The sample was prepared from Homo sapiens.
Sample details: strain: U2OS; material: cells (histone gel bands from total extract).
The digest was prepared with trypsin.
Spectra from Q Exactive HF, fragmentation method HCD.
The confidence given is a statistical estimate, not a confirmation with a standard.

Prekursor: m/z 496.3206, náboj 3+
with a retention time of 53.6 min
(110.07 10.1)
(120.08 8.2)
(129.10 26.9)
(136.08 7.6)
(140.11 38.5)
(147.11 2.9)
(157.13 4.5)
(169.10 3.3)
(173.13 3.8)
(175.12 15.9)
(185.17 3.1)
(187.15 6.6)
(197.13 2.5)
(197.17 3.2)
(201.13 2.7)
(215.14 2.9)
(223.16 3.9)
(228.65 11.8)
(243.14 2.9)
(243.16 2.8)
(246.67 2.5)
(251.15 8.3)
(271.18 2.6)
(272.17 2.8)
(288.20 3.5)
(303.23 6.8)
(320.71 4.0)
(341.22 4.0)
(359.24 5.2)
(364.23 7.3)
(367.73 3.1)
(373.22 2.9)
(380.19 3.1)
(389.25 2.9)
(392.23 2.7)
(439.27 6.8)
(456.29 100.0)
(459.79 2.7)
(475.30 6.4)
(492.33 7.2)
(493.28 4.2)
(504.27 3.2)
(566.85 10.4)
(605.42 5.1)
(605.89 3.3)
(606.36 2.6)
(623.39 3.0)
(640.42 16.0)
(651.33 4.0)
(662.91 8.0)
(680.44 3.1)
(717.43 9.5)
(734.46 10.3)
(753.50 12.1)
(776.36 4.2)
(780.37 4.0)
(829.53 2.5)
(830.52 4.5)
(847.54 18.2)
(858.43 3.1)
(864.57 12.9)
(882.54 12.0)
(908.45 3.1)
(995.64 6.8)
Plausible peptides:
#1 KLIHLEIK(prop)PAIR, very likely
Modified residues: propionylation on K8 | Molecular formula: C70H123N19O16 | Theoretical neutral mass: 1485.9395 Da | Precursor mass error: +0.3 ppm | Cleavages seen: 10 of 11 | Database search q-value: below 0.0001 | Neutral mass: 1485.940 Da
Annotation: H immonium (110.07) | internal PA (169.10) | y1 (175.12) | internal LE-CO (215.14) | internal IH-CO (223.16) | y4^2 (228.65) | internal LE (243.14) | b4^2 (246.67) | internal IH (251.15) | y2-NH3 (271.18) | y2 (288.20) | y5^2 (320.71) | y3 (359.24) | internal LIH (364.23) | b6^2 (367.73) | internal HLE (380.19) | y4-NH3 (439.27) | y4 (456.29) | b4-NH3 (475.30) | b4 (492.33) | internal IHLE (493.28) | y9^2 (566.85) | b5 (605.42) | y10^2 (623.39) | y5 (640.42) | b6-NH3 (717.43) | b6 (734.46) | y6 (753.50) | b7-H2O (829.53) | b7-NH3 (830.52) | b7 (847.54) | y7 (882.54) | y8 (995.64)